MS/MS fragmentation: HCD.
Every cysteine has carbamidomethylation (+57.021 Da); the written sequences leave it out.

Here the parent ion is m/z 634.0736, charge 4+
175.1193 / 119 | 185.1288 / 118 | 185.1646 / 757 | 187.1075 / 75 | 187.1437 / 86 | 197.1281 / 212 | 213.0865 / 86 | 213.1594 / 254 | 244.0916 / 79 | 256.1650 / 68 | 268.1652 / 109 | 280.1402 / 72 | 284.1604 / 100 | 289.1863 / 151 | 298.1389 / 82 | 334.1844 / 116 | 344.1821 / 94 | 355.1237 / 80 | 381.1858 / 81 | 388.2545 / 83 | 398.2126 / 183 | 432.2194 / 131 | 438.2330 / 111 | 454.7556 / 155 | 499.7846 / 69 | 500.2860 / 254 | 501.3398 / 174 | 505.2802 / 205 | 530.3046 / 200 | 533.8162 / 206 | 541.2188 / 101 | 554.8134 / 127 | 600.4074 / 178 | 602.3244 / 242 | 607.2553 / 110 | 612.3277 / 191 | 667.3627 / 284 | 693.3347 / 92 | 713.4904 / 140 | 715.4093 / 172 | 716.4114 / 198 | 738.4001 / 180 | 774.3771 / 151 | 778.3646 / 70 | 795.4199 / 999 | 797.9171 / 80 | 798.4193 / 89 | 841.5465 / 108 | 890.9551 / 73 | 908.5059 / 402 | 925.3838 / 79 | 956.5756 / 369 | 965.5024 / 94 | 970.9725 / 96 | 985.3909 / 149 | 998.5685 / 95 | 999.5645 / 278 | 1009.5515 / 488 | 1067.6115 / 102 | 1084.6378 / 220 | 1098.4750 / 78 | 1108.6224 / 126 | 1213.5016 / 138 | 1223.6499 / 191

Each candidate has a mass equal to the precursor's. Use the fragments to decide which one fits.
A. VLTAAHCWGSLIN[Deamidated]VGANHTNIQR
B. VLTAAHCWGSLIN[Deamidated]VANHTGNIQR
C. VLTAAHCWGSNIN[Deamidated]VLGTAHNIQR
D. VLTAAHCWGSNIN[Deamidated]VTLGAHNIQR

Choice D, VLTAAHCWGSNIN[Deamidated]VTLGAHNIQR.

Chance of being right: 98%
Fragment assignments: 175.12 = y_1 +R, 530.30 = y_4 +NIQ, 667.36 = y_5 +H, 334.18 = y_5 2+, 738.40 = y_6 +A, 795.42 = y_7 +G, 398.21 = y_7 2+, 908.51 = y_8 +L, 454.76 = y_8 2+, 1009.55 = y_9 +T, 505.28 = y_9 2+, 1108.62 = y_10 +V, 554.81 = y_10 2+, 1223.65 = y_11 +N[Deamidated], 612.33 = y_11 2+, 797.92 = y_15 2+, 890.96 = y_16 2+ +W, 970.97 = y_17 2+ +C, 693.33 = y_18 3+ +H, 774.38 = y_21 3+ +TAA, 213.16 = b_2 +VL, 185.16 = a_2, 280.14 = internal AAH, 381.19 = internal TAAH, 798.42 = y_15 2+ isotope